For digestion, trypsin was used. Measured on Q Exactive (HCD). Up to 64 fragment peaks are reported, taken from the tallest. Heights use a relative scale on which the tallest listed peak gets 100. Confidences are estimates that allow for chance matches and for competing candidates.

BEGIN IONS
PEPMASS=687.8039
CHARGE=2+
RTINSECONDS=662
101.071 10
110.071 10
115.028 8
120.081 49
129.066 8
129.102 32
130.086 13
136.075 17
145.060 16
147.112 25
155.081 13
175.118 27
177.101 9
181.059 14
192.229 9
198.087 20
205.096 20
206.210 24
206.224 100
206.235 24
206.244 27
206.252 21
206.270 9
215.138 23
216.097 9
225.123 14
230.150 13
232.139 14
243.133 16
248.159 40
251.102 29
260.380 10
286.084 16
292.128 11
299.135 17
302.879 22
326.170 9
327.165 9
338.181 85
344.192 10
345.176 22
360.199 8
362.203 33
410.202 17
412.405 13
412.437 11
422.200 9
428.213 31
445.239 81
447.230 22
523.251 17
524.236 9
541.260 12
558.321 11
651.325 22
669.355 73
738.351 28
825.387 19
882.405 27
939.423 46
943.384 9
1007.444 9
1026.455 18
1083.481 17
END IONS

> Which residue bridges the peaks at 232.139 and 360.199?
Gap of 128.060 observed, consistent with residue mass 128.059 for glutamine (Q).

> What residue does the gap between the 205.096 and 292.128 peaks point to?
gap=87.032; residue=serine (S); residue mass=87.032

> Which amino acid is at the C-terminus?
R (arginine).

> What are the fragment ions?
175.12 [y1+ +R], 232.14 [y2+ +G], 360.20 [y3+ +Q], 447.23 [y4+ +S], 651.33 [y6+ +GF], 738.35 [y7+ +S], 825.39 [y8+ +S], 882.41 [y9+ +G], 939.42 [y10+ +G], 1026.46 [y11+ +S], 1083.48 [y12+ +G], 205.10 [b2+ +FG], 292.13 [b3+ +S], 177.10 [a2+], 101.07 [Imm-Q], 120.08 [Imm-F]

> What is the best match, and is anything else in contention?
FGSGSGGSSGFSQGR, confident